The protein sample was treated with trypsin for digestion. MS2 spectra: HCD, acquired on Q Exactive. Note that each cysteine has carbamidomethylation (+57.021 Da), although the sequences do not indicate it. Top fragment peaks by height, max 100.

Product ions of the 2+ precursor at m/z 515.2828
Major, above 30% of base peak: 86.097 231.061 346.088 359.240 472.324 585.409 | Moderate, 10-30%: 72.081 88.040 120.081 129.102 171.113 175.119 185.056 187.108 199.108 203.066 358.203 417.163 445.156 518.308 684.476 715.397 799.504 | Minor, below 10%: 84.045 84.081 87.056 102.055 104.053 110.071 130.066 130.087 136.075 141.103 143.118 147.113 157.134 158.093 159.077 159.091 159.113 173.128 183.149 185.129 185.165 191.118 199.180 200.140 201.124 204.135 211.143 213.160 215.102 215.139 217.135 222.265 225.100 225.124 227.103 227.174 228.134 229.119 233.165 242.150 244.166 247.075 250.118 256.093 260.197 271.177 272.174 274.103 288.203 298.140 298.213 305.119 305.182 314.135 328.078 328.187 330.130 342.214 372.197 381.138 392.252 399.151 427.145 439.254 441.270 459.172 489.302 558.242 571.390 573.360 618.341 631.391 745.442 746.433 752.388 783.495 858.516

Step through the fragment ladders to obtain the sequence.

The precursor has m/z 515.2828 and charge 2+, which gives a neutral mass of 1028.551 Da.

y-ion ladder, read starting at the C-terminus, from H2O plus a proton (19.018):
y1 175.119: +156.101 = R
y2 288.203: +113.084 = L/I
y3 359.240: +71.037 = A
y4 472.324: +113.084 = L/I
y5 585.409: +113.085 = L/I
y6 684.476: +99.067 = V
y7 799.504: +115.028 = D
MH+ minus the last y ion: 230.05 = a mass that would fit D + D

b series, reading in from the N-terminus, initial value a proton (1.007):
b2 231.061: +230.054 = a mass that would fit D + D
b3 346.088: +115.027 = D
b4 445.156: +99.068 = V
b5 558.242: +113.086 = L/I

These steps get as far as <230.054>DVLLALR, leaving the gaps open. L = Leu or Ile.

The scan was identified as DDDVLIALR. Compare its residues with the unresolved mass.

DD weighs 230.054, for the gap of 230.054.
Peptide mass: 1028.550 Da (calculated).

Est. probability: 99%
Ion assignments: Imm-V (72.081) | Imm-L/I (86.097) | a1 (88.040) | internal-IA-CO (157.134) | y1-NH3 (158.093) | y1 (175.119) | internal-IA (185.129) | internal-VL-CO (185.165) | internal-DV-CO (187.108) | internal-LI-CO (199.180) | a2 (203.066) | internal-VL (213.160) | internal-DV (215.102) | internal-LI (227.174) | b2 (231.061) | y2-NH3 (271.177) | y2 (288.203) | internal-LIA (298.213) | b3-H2O (328.078) | internal-DVL (328.187) | internal-DDV (330.130) | y3-NH3 (342.214) | b3 (346.088) | y3 (359.240) | a4 (417.163) | b4-H2O (427.145) | internal-DVLI (441.270) | b4 (445.156) | y4 (472.324) | b5 (558.242) | y5 (585.409) | y6 (684.476) | y7 (799.504)